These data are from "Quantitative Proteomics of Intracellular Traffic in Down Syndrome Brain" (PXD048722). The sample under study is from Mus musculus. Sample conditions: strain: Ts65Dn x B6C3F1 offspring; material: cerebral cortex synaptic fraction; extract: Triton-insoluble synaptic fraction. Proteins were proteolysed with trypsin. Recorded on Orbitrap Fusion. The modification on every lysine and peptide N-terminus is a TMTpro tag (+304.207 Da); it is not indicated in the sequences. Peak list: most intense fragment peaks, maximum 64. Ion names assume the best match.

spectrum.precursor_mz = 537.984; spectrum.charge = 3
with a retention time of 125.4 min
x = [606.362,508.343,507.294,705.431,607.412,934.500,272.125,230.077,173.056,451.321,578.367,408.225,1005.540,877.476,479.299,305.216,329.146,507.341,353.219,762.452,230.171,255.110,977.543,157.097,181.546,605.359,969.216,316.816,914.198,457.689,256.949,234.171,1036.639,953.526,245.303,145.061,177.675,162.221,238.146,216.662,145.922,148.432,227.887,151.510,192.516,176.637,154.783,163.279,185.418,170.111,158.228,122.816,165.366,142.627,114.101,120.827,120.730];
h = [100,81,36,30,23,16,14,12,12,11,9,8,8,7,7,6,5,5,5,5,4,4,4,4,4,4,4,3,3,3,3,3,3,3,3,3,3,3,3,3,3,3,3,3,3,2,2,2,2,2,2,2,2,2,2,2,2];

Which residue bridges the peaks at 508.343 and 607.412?
The gap equals 99.069 and corresponds to valine (V), which has a residue mass of 99.068.

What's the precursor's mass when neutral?
The calculation (m/z − 1.00728) × 3 returns 1610.930 Da.

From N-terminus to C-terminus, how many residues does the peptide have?
11 amino acid residues.

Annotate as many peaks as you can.
451.321 = y1, 508.343 = y2, 607.412 = y3, 408.225 = b1, 507.294 = b2, 606.362 = b3, 705.431 = b4, 762.452 = b5, 877.476 = b6, 934.500 = b7, 1005.540 = b8, 479.299 = a2, 578.367 = a3, 977.543 = a8, 145.061 = int. GD-CO, 157.097 = int. VG, 173.056 = int. GD, 230.077 = int. GDG, 272.125 = int. VGD, 329.146 = int. VGDG, 305.216 = cleaved tag

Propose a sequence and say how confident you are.
CVVVGDGAVGK
Estimated probability: 0.99
Next best: none

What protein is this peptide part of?
Cell division control protein 42 homolog (Cdc42, P60766), residues 6 to 16; the same sequence is also encoded elsewhere (other genes: 6).

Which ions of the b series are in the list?
b1, b2, b3, b4, b5, b6, b7 and b8.

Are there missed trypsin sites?
There are none.